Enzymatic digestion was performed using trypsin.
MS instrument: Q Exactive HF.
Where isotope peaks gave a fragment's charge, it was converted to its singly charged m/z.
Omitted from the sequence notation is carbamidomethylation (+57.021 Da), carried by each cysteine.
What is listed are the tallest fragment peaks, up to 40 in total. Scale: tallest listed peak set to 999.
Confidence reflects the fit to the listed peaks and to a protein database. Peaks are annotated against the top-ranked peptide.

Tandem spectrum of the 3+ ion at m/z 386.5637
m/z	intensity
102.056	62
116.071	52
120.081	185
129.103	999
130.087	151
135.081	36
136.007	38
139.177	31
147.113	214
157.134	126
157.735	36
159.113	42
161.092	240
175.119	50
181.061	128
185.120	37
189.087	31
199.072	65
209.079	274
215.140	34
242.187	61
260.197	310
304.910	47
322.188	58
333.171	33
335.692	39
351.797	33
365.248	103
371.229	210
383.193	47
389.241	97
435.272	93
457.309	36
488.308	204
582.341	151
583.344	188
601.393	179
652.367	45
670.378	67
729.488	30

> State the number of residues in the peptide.
Residues: 10.

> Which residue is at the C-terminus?
Lysine [K].

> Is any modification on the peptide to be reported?
No, nothing to report.

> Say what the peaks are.
147.113: y1 +K
260.197: y2 +L
389.241: y3 +E
488.308: y4 +V
601.393: y5 +L
729.488: y6 +K
365.248: y6^2+
457.309: y8^2+ +AL
670.378: b6
335.692: b6^2+
129.103: y1-18
130.087: y1-17
242.187: y2-18
371.229: y3-18
652.367: b6-18
102.056: a1

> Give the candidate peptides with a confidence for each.
EDALKLVELK (very strong)

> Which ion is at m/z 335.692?
It is b6^2+ at m/z 335.692: the first 6 residues (EDALKL), charge 2+.